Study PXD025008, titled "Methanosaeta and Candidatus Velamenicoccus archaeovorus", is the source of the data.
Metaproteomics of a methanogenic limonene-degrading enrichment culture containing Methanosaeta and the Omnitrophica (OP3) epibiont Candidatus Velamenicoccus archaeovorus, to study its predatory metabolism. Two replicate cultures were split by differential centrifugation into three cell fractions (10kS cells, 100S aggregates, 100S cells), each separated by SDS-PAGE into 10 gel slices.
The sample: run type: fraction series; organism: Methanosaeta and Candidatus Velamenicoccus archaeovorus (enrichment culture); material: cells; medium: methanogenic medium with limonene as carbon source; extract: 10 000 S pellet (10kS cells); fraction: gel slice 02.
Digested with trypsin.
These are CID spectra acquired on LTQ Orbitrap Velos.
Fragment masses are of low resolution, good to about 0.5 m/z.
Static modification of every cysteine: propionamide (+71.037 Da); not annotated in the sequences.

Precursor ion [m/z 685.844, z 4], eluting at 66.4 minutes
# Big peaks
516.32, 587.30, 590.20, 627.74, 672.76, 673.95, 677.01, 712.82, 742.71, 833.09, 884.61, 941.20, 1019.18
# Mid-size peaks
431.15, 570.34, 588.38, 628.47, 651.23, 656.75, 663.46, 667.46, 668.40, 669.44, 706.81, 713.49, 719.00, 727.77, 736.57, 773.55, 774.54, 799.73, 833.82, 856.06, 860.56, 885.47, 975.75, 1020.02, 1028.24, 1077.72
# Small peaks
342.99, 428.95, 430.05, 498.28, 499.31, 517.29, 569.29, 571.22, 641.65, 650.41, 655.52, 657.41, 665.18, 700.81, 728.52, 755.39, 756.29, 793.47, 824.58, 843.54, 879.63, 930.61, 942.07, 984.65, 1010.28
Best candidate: NIDKDHSGVYSLAFYGLSSVAGNTPK
Match probability: 0.99
Explained intensity: 56%
Bonds covered: 11 of 25
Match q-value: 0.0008
Peak labels:
  516.32 y5+
  587.30 y6+
  773.55 y8+
  860.56 y9+
  706.81 y14++
  342.99 b3+
  700.81 b13++
  774.54 b14++
  856.06 b15++
  884.61 b16++
  590.20 b16+++
  941.20 b17++
  627.74 b17+++
  984.65 b18++
  1028.24 b19++
  1077.72 b20++
  742.71 b21+++
  498.28 y5-H2O+
  499.31 y5-NH3+
  570.34 y6-NH3+
  668.40 y7-H2O+
  755.39 y8-H2O+
  843.54 y9-NH3+
  1019.18 b19-H2O++
  719.00 b20+++ or y21+++
  517.29 y5+ isotope
  588.38 y6+ isotope
  669.44 y7-H2O+ isotope